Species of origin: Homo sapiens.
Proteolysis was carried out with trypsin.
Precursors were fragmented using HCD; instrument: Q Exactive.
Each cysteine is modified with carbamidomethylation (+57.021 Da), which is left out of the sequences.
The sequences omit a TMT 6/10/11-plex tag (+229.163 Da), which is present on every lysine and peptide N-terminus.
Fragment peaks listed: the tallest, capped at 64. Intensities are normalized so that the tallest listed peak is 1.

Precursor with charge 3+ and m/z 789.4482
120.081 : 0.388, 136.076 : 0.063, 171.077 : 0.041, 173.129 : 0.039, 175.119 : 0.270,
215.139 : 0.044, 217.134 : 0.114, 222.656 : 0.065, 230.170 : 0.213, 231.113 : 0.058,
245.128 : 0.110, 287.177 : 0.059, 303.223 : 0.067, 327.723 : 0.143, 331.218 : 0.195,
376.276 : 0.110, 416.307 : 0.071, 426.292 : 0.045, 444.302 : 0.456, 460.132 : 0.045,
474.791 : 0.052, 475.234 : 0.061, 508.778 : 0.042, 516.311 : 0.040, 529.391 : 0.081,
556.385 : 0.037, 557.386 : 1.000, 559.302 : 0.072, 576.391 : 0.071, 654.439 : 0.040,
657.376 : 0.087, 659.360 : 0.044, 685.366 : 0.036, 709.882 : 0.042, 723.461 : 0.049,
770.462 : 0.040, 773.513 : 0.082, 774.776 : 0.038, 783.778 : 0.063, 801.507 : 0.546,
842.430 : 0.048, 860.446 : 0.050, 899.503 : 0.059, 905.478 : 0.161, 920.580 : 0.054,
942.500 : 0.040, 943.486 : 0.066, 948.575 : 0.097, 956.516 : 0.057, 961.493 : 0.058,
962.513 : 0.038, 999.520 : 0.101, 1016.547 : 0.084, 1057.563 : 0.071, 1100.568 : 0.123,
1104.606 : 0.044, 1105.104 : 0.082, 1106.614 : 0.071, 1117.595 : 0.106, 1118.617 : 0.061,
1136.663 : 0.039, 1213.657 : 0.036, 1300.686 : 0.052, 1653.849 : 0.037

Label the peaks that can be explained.
175.119 [y1+ +R]; 222.656 [y3++ +LR]; 287.177 [y4++ +E]; 1016.547 [y9+]; 508.778 [y9++]; 1117.595 [y10+ +T]; 559.302 [y10++]; 659.360 [y12++ +SL]; 709.882 [y13++ +T]; 905.478 [y16++ +PFF]; 331.218 [b1+ +T]; 444.302 [b2+ +L]; 557.386 [b3+ +L]; 654.439 [b4+ +P]; 801.507 [b5+ +F]; 948.575 [b6+ +F]; 1136.663 [b8+ +TS]; 685.366 [y5-NH3+]; 942.500 [y8-NH3+]; 999.520 [y9-NH3+]; 1100.568 [y10-NH3+]; 1213.657 [y11-NH3+]; 1300.686 [y12-NH3+]; 426.292 [b2-H2O+]; 303.223 [a1+]; 416.307 [a2+]; 529.391 [a3+]; 773.513 [a5+]; 920.580 [a6+]; 783.778 [p-NH3+++]; 215.139 [int(LT)]; 217.134 [int(PF-CO)]; 245.128 [int(PF)]; 120.081 [immonium F]; 230.170 [cleaved tag]

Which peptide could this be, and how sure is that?
TLLPFFTSLTGGSLEELRR (0.99)

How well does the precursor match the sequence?
Referenced to the computed m/z of 789.4476, the error is +0.8 ppm.

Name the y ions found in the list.
y1, y3, y4, y9, y10, y12, y13 and y16.